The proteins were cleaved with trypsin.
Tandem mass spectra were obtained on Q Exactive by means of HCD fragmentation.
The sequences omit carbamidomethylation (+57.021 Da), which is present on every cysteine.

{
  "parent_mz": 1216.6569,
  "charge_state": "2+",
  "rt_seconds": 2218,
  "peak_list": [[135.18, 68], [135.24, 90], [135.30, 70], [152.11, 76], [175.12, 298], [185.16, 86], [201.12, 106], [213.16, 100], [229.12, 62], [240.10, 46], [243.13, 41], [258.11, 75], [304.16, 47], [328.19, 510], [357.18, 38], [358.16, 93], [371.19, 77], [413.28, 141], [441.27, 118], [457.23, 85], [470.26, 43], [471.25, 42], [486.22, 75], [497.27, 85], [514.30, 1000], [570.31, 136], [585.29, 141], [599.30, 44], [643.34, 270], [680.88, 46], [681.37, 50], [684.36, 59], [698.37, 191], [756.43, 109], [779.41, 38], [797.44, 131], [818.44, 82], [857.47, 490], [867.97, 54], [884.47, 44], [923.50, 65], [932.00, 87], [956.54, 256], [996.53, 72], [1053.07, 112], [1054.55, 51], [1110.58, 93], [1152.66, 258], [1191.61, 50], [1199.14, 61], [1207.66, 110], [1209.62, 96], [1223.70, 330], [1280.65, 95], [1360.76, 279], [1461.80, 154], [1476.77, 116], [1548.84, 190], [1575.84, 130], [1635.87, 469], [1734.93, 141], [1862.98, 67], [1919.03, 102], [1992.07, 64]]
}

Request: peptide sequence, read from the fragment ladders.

Neutral precursor mass: 2431.299 Da, from m/z 1216.6569 at charge 2+.

Stepping through the y ions from the C-terminus, beginning from water plus a proton (19.018):
y1 175.12: +156.10 = R
y2 304.16: +129.04 = E
y4 514.30: +210.14 = tentatively L/I + P, order unknown
y5 643.34: +129.04 = E
y6 756.43: +113.09 = L/I
y7 857.47: +101.04 = T
y8 956.54: +99.07 = V
y(n) 1152.66: +196.12 = tentatively P + V, order unknown
y(n) 1223.70: +71.04 = A
y(n) 1360.76: +137.06 = H
y(n) 1461.80: +101.04 = T
y(n) 1548.84: +87.04 = S
y(n) 1635.87: +87.03 = S
y(n) 1734.93: +99.06 = V
y(n) 1862.98: +128.05 = Q
From the final y ion to the full peptide (MH+): 569.33 = unidentified residues

b ions: N-terminus first, starting mass one proton (1.007):
b2 213.16: +212.15 = tentatively L/I + V, order unknown
b3 328.19: +115.03 = D
b4 441.27: +113.08 = L/I
b5 570.31: +129.04 = E
b6 698.37: +128.06 = Q
b7 797.44: +99.07 = V
b8 884.47: +87.03 = S
b(n) 1209.62: +325.15 = unidentified residues
b(n) 1280.65: +71.03 = A
b(n) 1476.77: +196.12 = tentatively P + V, order unknown
b(n) 1575.84: +99.07 = V
b(n) 1919.03: +343.19 = unidentified residues

Together the steps give <gap 212.15>DLEQVSSTHA<gap 196.12>VTLE<gap 210.14>ER, with each open stretch written as its mass. Each L may be isoleucine.

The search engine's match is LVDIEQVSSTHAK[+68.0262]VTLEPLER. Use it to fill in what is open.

The gap of 212.15 is LV, calculated 212.152.
The gap of 196.12 is K[+68.0262], calculated 196.121.
The gap of 210.14 is PL, calculated 210.137.
The peptide's calculated mass is 2431.296 Da.

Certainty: 99%
Assignments: 175.12 y(1) | 185.16 a(2) | 201.12 internal-VT | 213.16 b(2) | 229.12 internal-DI | 240.10 internal-EQ-H2O | 243.13 internal-IE | 258.11 internal-EQ | 304.16 y(2) | 328.19 b(3) | 357.18 internal-EQV | 358.16 internal-DIE | 371.19 internal-IEQ | 413.28 a(4) | 441.27 b(4) | 457.23 internal-VDIE | 470.26 internal-IEQV | 486.22 internal-DIEQ | 497.27 y(4)-NH3 | 514.30 y(4) | 570.31 b(5) | 643.34 y(5) | 680.88 y(11)++ | 698.37 b(6) | 756.43 y(6) | 779.41 b(14)-H2O++ | 797.44 b(7) | 818.44 y(14)++ | 857.47 y(7) | 867.97 y(15)++ | 884.47 b(8) | 923.50 y(16)-NH3++ | 932.00 y(16)++ | 956.54 y(8) | 996.53 y(17)++ | 1053.07 y(18)++ | 1054.55 b(10)-H2O | 1110.58 y(19)++ | 1152.66 y(9) | 1191.61 b(11)-H2O | 1207.66 precursor-H2O++ | 1209.62 b(11) | 1223.70 y(10) | 1280.65 b(12) | 1360.76 y(11) | 1461.80 y(12) | 1476.77 b(13) | 1548.84 y(13) | 1575.84 b(14) | 1635.87 y(14) | 1734.93 y(15) | 1862.98 y(16) | 1919.03 b(17)